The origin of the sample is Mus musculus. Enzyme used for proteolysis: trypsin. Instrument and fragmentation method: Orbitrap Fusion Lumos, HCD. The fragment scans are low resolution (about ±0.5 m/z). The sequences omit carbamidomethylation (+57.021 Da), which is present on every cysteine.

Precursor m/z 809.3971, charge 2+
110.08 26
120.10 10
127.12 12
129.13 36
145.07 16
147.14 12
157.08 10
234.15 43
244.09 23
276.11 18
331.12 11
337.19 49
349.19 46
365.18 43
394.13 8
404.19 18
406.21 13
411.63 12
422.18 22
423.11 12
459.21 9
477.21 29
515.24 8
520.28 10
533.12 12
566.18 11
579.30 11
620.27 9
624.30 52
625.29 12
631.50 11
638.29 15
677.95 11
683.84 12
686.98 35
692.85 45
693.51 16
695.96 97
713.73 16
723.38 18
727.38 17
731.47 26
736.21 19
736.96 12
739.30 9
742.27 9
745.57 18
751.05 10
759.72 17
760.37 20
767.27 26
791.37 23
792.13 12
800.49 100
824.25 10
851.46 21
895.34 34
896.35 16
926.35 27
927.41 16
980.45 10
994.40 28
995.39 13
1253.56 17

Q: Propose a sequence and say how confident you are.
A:
- VGAHGSEEGAVFKDSK 0.99

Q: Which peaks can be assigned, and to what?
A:
- 800.49: precursor-H2O++
- 695.96: y13++
- 624.30: y5
- 337.19: a4
- 349.19: y3
- 692.85: b14++
- 234.15: y2
- 365.18: b4
- 129.13: a2
- 686.98: y13-H2O++
- 895.34: b10
- 477.21: y4
- 994.40: b11
- 731.47: y14++
- 767.27: b8
- 110.08: imm(H)
- 422.18: b5
- 851.46: y8
- 404.19: b5-H2O
- 723.38: y6
- 1253.56: y12
- 896.35: b10 13C
- 638.29: b7
- 995.39: b11 13C
- 147.14: y1
- 625.29: y5 13C
- 331.12: y3-H2O
- 120.10: imm(F)
- 157.08: b2
- 824.25: b9
- 980.45: y9
- 459.21: y4-H2O
- 739.30: a8
- 620.27: b7-H2O
- 394.13: a5

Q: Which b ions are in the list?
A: b2, b4, b5, b7, b8, b9, b10, b11 and b14.